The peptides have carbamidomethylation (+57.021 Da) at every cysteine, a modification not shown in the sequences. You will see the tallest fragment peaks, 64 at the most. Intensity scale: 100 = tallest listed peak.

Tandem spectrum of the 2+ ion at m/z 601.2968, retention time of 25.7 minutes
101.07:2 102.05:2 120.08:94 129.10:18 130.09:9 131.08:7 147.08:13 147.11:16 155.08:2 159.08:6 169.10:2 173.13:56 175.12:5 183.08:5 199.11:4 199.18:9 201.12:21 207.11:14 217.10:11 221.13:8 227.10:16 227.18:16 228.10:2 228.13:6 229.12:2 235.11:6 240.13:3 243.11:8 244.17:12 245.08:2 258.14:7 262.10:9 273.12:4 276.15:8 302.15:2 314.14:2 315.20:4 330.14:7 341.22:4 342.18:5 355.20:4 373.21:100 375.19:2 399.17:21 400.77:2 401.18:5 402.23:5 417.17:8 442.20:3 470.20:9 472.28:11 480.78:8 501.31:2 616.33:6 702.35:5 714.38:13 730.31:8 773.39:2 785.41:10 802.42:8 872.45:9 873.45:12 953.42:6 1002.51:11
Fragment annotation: y1 147.11 | y2 276.15 | y3 373.21 | y4 472.28 | y6 714.38 | y7 785.41 | y8 872.45 | b2 183.08 | b3 330.14 | b4 417.17 | b7 730.31 | y1-H2O 129.10 | y1-NH3 130.09 | y2-H2O 258.14 | y3-H2O 355.20 | b4-H2O 399.17 | b5-H2O 470.20 | a2 155.08 | a3 302.15 | internal-SA-CO 131.08 | internal-SA 159.08 | internal-PE-CO 199.11 | internal-FS-CO 207.11 | internal-FS-H2O 217.10 | internal-PE 227.10 | internal-QV 228.13 | internal-FS 235.11 | internal-NQ 243.11 | internal-SAN 273.12 | internal-NQV 342.18 | internal-SANQ 401.18 | imm. Q 101.07 | imm. E 102.05 | imm. F 120.08
Rank 1: [Gln->pyro-Glu]-QAFSANQVPEK (prob. 0.99)
Formula: C53H80N14O18
Theoretical neutral mass: 1200.5775 Da
Mass error: +1.3 ppm
Explained intensity: 65%
From protein: All-trans-retinol 13,14-reductase (RETSAT, Q6NUM9)
Precursor neutral mass: 1200.579 Da

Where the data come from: The material is from Homo sapiens. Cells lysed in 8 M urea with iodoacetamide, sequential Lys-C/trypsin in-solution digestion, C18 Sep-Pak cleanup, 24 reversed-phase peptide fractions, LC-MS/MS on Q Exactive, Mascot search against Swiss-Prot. Experimental condition: run type: fraction series; strain: MHCC97H; material: cells; health: hepatocellular carcinoma; method: Q Exactive, data-dependent LC-MS/MS. Fragment ions were generated by HCD.